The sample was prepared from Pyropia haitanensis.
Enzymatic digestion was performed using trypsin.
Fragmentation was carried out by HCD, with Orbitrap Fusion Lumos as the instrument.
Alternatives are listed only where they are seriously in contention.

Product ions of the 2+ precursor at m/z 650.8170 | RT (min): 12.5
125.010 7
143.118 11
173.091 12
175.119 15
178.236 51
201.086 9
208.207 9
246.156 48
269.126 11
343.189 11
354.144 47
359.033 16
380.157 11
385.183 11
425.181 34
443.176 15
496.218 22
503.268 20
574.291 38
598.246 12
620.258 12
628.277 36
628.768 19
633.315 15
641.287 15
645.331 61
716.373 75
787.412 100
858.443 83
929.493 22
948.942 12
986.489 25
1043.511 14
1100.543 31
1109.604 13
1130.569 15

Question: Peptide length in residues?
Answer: A total of 16 residues.

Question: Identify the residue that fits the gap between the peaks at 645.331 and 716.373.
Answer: The peaks are 71.042 apart, matching alanine (A) with residue mass 71.037.

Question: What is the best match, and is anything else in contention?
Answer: EAGGGAAAAAAAADAR
Reliability: 99%

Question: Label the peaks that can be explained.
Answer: 175.119: y1 +R | 246.156: y2 +A | 574.291: y6 | 645.331: y7 +A | 716.373: y8 +A | 787.412: y9 +A | 858.443: y10 +A | 929.493: y11 +A | 986.489: y12 +G | 1043.511: y13 +G | 1100.543: y14 +G | 201.086: b2 +EA | 354.144: b5-H2O | 425.181: b6-H2O | 496.218: b7-H2O | 173.091: a2

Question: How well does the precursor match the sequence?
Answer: The calculated value is m/z 650.8156, and the resulting error is +2.1 ppm.

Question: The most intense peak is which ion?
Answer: The m/z 787.412 peak is y9, meaning the last 9 residues (AAAAAADAR), charge 1+.

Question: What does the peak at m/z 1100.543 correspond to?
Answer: m/z 1100.543 = y14; the last 14 residues (GGGAAAAAAAADAR), charge 1+.